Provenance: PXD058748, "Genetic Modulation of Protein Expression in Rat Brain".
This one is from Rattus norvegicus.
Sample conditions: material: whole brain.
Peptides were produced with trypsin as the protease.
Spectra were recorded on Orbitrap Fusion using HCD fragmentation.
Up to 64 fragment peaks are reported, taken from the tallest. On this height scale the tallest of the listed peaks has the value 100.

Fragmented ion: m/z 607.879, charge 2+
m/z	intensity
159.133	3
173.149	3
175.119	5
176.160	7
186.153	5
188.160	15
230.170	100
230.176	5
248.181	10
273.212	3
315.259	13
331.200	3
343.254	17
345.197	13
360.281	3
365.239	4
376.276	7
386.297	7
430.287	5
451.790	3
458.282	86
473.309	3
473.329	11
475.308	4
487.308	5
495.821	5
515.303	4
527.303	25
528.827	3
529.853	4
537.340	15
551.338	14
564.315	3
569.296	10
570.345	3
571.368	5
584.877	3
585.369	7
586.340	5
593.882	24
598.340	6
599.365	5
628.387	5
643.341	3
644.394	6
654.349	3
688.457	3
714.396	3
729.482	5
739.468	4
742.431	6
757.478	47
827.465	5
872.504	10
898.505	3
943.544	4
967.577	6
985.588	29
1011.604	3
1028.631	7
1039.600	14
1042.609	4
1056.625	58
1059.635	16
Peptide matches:
1) [+229.1629]-DILGNPK[+229.1629] 60%
2) [+229.1629]-DLLGNPK[+229.1629] 35%
Leucine and isoleucine cannot be told apart here.
Fragment assignments (first sequence): 230.170 -> tag ion; 345.197 -> b1; 376.276 -> y1; 430.287 -> a2; 458.282 -> b2; 473.329 -> y2; 570.345 -> y3-NH3; 571.368 -> b3; 599.365 -> prec-NH3++; 628.387 -> b4; 644.394 -> y4; 742.431 -> b5; 757.478 -> y5